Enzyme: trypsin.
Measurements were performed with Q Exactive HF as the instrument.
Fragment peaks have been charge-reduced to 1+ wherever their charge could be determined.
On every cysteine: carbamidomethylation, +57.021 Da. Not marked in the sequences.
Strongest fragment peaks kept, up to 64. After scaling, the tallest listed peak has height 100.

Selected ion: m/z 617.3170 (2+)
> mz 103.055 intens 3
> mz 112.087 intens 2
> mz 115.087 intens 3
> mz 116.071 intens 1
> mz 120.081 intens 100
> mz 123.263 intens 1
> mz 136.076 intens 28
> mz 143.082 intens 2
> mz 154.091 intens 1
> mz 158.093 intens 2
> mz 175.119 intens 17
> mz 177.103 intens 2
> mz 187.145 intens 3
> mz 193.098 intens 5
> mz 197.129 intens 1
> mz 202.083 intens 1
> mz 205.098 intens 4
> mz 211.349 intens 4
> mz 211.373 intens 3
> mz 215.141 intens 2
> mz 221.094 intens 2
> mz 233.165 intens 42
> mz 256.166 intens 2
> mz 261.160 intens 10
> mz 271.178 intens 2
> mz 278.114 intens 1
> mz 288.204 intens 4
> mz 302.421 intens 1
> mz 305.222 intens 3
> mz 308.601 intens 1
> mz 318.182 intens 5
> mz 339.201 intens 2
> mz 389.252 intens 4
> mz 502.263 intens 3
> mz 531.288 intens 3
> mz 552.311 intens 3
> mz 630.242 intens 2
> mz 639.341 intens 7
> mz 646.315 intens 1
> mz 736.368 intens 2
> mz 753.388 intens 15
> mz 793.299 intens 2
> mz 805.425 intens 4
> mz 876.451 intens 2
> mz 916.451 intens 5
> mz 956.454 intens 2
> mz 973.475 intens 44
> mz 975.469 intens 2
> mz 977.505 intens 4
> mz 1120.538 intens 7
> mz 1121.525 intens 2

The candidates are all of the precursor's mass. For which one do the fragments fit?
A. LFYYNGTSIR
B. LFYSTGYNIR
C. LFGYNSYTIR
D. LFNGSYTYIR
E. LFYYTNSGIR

C, which is LFGYNSYTIR. Matched b and y ion counts: 5 for A, 5 for B, 11 for C, 6 for D and 5 for E.

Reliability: 99%
Labelled peaks: y1 175.119, y2 288.204, y3 389.252, y4 552.311, y5 639.341, y6 753.388, y7 916.451, y8 973.475, y9 1120.538, b2 261.160, b3 318.182, y1-17 158.093, y2-17 271.178, y6-17 736.368, y8-17 956.454, a2 233.165, internal FG-28 177.103, internal TI-28 187.145, internal GY-28 193.098, internal TI-18 197.129, internal NS 202.083, internal FG 205.098, internal TI 215.141, internal GY 221.094, internal YN 278.114, imm. R-17 112.087, imm. F 120.081, imm. Y 136.076